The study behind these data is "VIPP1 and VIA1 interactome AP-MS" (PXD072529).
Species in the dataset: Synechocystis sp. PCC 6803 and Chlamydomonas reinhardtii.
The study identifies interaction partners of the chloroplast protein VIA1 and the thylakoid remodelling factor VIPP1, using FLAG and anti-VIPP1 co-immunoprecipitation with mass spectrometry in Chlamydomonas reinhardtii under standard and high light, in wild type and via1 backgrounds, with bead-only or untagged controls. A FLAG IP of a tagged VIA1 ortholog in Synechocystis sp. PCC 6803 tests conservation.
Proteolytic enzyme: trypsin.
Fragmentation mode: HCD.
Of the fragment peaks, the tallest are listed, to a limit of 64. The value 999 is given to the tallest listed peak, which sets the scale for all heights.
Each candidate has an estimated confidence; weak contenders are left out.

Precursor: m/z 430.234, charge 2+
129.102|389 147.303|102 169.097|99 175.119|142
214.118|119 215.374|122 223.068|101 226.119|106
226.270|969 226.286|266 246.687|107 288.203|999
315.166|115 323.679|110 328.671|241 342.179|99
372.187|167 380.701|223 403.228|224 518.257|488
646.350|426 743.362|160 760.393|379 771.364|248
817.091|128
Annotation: 175.119 y1 +R; 288.203 y2 +L; 403.228 y3 +D; 518.257 y4 +D; 646.350 y5 +K; 323.679 y5^2; 760.393 y6 +N; 380.701 y6^2; 214.118 b2 +VN; 315.166 y5-NH3^2; 743.362 y6-NH3; 372.187 y6-NH3^2
Call: VNKDDLR [0.99]
Chemical formula: C35H62N12O13; Calculated mass: 858.4559 Da; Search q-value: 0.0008; Residues the ladder does not order: none